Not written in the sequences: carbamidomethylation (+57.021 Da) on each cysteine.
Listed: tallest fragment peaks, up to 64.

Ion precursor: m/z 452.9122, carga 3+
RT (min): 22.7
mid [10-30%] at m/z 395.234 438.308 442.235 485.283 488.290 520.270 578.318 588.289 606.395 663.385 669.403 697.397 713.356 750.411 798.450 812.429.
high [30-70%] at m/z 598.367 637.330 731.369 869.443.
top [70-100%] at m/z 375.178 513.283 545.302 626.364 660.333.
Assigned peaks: y4 = 488.29, y5 +G = 545.30, y6 +D = 660.33, y7 +A = 731.37, b4 = 442.24, b5 +A = 513.28, b6 +I = 626.36, b7 +A = 697.40, b8 +D = 812.43, b9 +G = 869.44, y7-H2O = 713.36, a5 = 485.28, a6 = 598.37, a7 = 669.40
Proposed sequence: GLRDAIADGIEAR
Conf.: confident
PTMs: none | Matched intensity: 68% | Bonds covered: 6 of 12 | Observed mass: 1355.715 Da | Order not shown by the fragments: G1-D4, I10-R13

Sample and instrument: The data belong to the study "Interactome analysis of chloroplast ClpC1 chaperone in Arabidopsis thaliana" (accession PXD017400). Source organism: Arabidopsis thaliana. The peptides come from proteins digested with trypsin. These spectra were measured on Q Exactive.